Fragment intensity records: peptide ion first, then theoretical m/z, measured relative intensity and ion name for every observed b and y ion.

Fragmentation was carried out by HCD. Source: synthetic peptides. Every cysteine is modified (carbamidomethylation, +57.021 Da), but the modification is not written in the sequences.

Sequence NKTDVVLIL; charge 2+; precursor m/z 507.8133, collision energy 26
m/z:132.1019 ab:12 label:y(1),
m/z:243.1452 ab:2 label:b(2),
m/z:245.1860 ab:40 label:y(2),
m/z:329.1819 ab:4 label:b(6)++,
m/z:358.2700 ab:2 label:y(3),
m/z:385.7240 ab:14 label:b(7)++,
m/z:442.2660 ab:2 label:b(8)++,
m/z:459.2198 ab:2 label:b(4),
m/z:558.2882 ab:8 label:b(5),
m/z:657.3566 ab:44 label:b(6),
m/z:770.4407 ab:100 label:b(7),
m/z:883.5247 ab:13 label:b(8)

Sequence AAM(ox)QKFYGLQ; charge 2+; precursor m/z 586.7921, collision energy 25
m/z:143.0815 ab:5 label:b(2),
m/z:147.0764 ab:100 label:y(1),
m/z:260.1605 ab:24 label:y(2),
m/z:290.1169 ab:8 label:b(3),
m/z:317.1819 ab:4 label:y(3),
m/z:418.1755 ab:7 label:b(4),
m/z:480.2453 ab:5 label:y(4),
m/z:513.7575 ab:19 label:b(9)++,
m/z:515.7549 ab:14 label:y(8)++,
m/z:546.2704 ab:10 label:b(5),
m/z:551.2735 ab:4 label:y(9)++,
m/z:627.3137 ab:1 label:y(5),
m/z:693.3389 ab:11 label:b(6),
m/z:755.4086 ab:7 label:y(6),
m/z:856.4022 ab:21 label:b(7),
m/z:883.4672 ab:11 label:y(7),
m/z:913.4236 ab:36 label:b(8),
m/z:1026.5077 ab:62 label:b(9),
m/z:1030.5027 ab:4 label:y(8)

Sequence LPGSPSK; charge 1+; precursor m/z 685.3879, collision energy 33
m/z:147.1128 ab:9 label:y(1),
m/z:211.1441 ab:8 label:b(2),
m/z:234.1448 ab:15 label:y(2),
m/z:268.1656 ab:4 label:b(3),
m/z:331.1976 ab:100 label:y(3),
m/z:355.1976 ab:19 label:b(4),
m/z:418.2296 ab:21 label:y(4),
m/z:452.2504 ab:2 label:b(5),
m/z:475.2511 ab:15 label:y(5),
m/z:539.2824 ab:6 label:b(6),
m/z:572.3038 ab:72 label:y(6)

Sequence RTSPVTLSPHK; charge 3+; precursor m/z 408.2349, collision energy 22
m/z:147.1128 ab:8 label:y(1),
m/z:221.6241 ab:25 label:b(4)++,
m/z:234.6319 ab:3 label:y(4)++,
m/z:271.1583 ab:5 label:b(5)++,
m/z:284.1717 ab:15 label:y(2),
m/z:291.1739 ab:10 label:y(5)++,
m/z:321.6821 ab:25 label:b(6)++,
m/z:341.6978 ab:26 label:y(6)++,
m/z:345.1881 ab:48 label:b(3),
m/z:381.2245 ab:27 label:y(3),
m/z:421.7402 ab:5 label:b(8)++,
m/z:442.2408 ab:7 label:b(4),
m/z:468.2565 ab:45 label:y(4),
m/z:538.7960 ab:6 label:b(10)++,
m/z:541.3093 ab:61 label:b(5),
m/z:581.3406 ab:43 label:y(5),
m/z:642.3569 ab:34 label:b(6),
m/z:682.3882 ab:100 label:y(6),
m/z:755.4410 ab:2 label:b(7),
m/z:781.4567 ab:3 label:y(7)

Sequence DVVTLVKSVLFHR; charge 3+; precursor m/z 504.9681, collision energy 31
m/z:175.1190 ab:8 label:y(1),
m/z:215.1026 ab:44 label:b(2),
m/z:230.1268 ab:2 label:y(3)++,
m/z:286.6688 ab:3 label:y(4)++,
m/z:312.1779 ab:7 label:y(2),
m/z:314.1711 ab:5 label:b(3),
m/z:379.7190 ab:1 label:y(6)++,
m/z:415.2187 ab:2 label:b(4),
m/z:443.7665 ab:14 label:y(7)++,
m/z:459.2463 ab:16 label:y(3),
m/z:493.3007 ab:16 label:y(8)++,
m/z:549.8428 ab:18 label:y(9)++,
m/z:572.3303 ab:15 label:y(4),
m/z:600.3666 ab:76 label:y(10)++,
m/z:601.3632 ab:8 label:b(11)++,
m/z:627.3712 ab:1 label:b(6),
m/z:649.9008 ab:100 label:y(11)++,
m/z:671.3987 ab:8 label:y(5),
m/z:758.4308 ab:39 label:y(6),
m/z:842.4982 ab:3 label:b(8),
m/z:886.5258 ab:25 label:y(7),
m/z:985.5942 ab:11 label:y(8),
m/z:1098.6782 ab:3 label:y(9)

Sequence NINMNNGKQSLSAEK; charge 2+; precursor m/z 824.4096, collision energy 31
m/z:147.1128 ab:28 label:y(1),
m/z:228.1343 ab:63 label:b(2),
m/z:276.1554 ab:22 label:y(2),
m/z:342.1772 ab:45 label:b(3),
m/z:347.1925 ab:17 label:y(3),
m/z:434.2245 ab:48 label:y(4),
m/z:473.2177 ab:14 label:b(4),
m/z:547.3086 ab:8 label:y(5),
m/z:587.2606 ab:7 label:b(5),
m/z:588.3044 ab:12 label:y(11)++,
m/z:634.3406 ab:28 label:y(6),
m/z:653.8246 ab:15 label:y(12)++,
m/z:701.3035 ab:6 label:b(6),
m/z:710.8461 ab:100 label:y(13)++,
m/z:762.3992 ab:29 label:y(7),
m/z:767.3881 ab:22 label:y(14)++,
m/z:886.4200 ab:5 label:b(8),
m/z:947.5156 ab:29 label:y(9),
m/z:1014.4785 ab:6 label:b(9),
m/z:1061.5586 ab:25 label:y(10),
m/z:1175.6014 ab:42 label:y(11),
m/z:1214.5946 ab:6 label:b(11),
m/z:1306.6420 ab:39 label:y(12),
m/z:1372.6638 ab:5 label:b(13),
m/z:1420.6849 ab:44 label:y(13),
m/z:1501.7064 ab:5 label:b(14)

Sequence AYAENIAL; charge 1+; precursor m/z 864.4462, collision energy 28
m/z:203.1390 ab:3 label:y(2),
m/z:235.1077 ab:86 label:b(2),
m/z:306.1448 ab:90 label:b(3),
m/z:430.2660 ab:10 label:y(4),
m/z:435.1874 ab:46 label:b(4),
m/z:549.2303 ab:100 label:b(5),
m/z:559.3086 ab:6 label:y(5),
m/z:662.3144 ab:73 label:b(6),
m/z:733.3515 ab:65 label:b(7)

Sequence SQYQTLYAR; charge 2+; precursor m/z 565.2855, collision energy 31
m/z:175.1190 ab:8 label:y(1),
m/z:216.0979 ab:79 label:b(2),
m/z:246.1561 ab:8 label:y(2),
m/z:379.1612 ab:9 label:b(3),
m/z:409.2194 ab:18 label:y(3),
m/z:522.3035 ab:17 label:y(4),
m/z:623.3511 ab:51 label:y(5),
m/z:751.4097 ab:46 label:y(6),
m/z:914.4730 ab:100 label:y(7)

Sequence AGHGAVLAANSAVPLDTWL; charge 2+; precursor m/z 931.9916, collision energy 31
m/z:266.1248 ab:3 label:b(3),
m/z:318.1812 ab:16 label:y(2),
m/z:394.1833 ab:13 label:b(5),
m/z:475.2462 ab:7 label:b(11)++,
m/z:493.2518 ab:24 label:b(6),
m/z:560.2989 ab:3 label:b(13)++,
m/z:606.3358 ab:23 label:b(7),
m/z:677.3729 ab:25 label:b(8),
m/z:744.3926 ab:72 label:y(6),
m/z:748.4100 ab:23 label:b(9),
m/z:862.4530 ab:14 label:b(10),
m/z:949.4850 ab:11 label:b(11),
m/z:1020.5221 ab:30 label:b(12),
m/z:1119.5906 ab:100 label:b(13),
m/z:1545.8020 ab:5 label:b(17)

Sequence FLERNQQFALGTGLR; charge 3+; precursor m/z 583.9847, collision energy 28
m/z:175.1190 ab:6 label:y(1),
m/z:261.1598 ab:13 label:b(2),
m/z:288.2030 ab:1 label:y(2),
m/z:308.6925 ab:3 label:y(6)++,
m/z:345.2245 ab:8 label:y(3),
m/z:390.2024 ab:2 label:b(3),
m/z:394.7061 ab:9 label:b(6)++,
m/z:446.2722 ab:12 label:y(4),
m/z:458.7354 ab:27 label:b(7)++,
m/z:503.2936 ab:100 label:y(5),
m/z:532.2696 ab:17 label:b(8)++,
m/z:546.3035 ab:4 label:b(4),
m/z:567.7881 ab:12 label:b(9)++,
m/z:616.3777 ab:73 label:y(6),
m/z:624.3302 ab:2 label:b(10)++,
m/z:652.8409 ab:3 label:b(11)++,
m/z:660.3464 ab:4 label:b(5),
m/z:680.8759 ab:6 label:y(12)++,
m/z:687.4148 ab:53 label:y(7),
m/z:703.3647 ab:4 label:b(12)++,
m/z:745.3972 ab:43 label:y(13)++,
m/z:788.4050 ab:12 label:b(6),
m/z:801.9391 ab:9 label:y(14)++,
m/z:834.4832 ab:26 label:y(8),
m/z:916.4636 ab:21 label:b(7),
m/z:962.5418 ab:2 label:y(9),
m/z:1063.5320 ab:5 label:b(8),
m/z:1134.5691 ab:12 label:b(9)

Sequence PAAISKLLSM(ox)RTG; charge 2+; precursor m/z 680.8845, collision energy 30
m/z:169.0972 ab:35 label:b(2),
m/z:240.1343 ab:100 label:b(3),
m/z:353.2183 ab:41 label:b(4),
m/z:440.2504 ab:18 label:b(5),
m/z:480.2235 ab:6 label:y(4),
m/z:504.7790 ab:6 label:y(9)++,
m/z:561.3210 ab:6 label:y(10)++,
m/z:567.2555 ab:29 label:y(5),
m/z:568.3453 ab:18 label:b(6),
m/z:592.8446 ab:12 label:b(11)++,
m/z:596.8395 ab:41 label:y(11)++,
m/z:632.3581 ab:29 label:y(12)++,
m/z:643.3685 ab:12 label:b(12)++,
m/z:793.4236 ab:47 label:y(7),
m/z:921.5186 ab:24 label:y(8),
m/z:1008.5507 ab:71 label:y(9),
m/z:1121.6348 ab:12 label:y(10),
m/z:1192.6719 ab:6 label:y(11)

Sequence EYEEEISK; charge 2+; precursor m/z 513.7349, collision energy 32
m/z:147.1128 ab:20 label:y(1),
m/z:234.1448 ab:100 label:y(2),
m/z:293.1132 ab:8 label:b(2),
m/z:347.2289 ab:35 label:y(3),
m/z:422.1558 ab:1 label:b(3),
m/z:449.2137 ab:5 label:y(7)++,
m/z:476.2715 ab:41 label:y(4),
m/z:551.1984 ab:1 label:b(4),
m/z:605.3141 ab:64 label:y(5),
m/z:734.3567 ab:73 label:y(6),
m/z:897.4200 ab:5 label:y(7)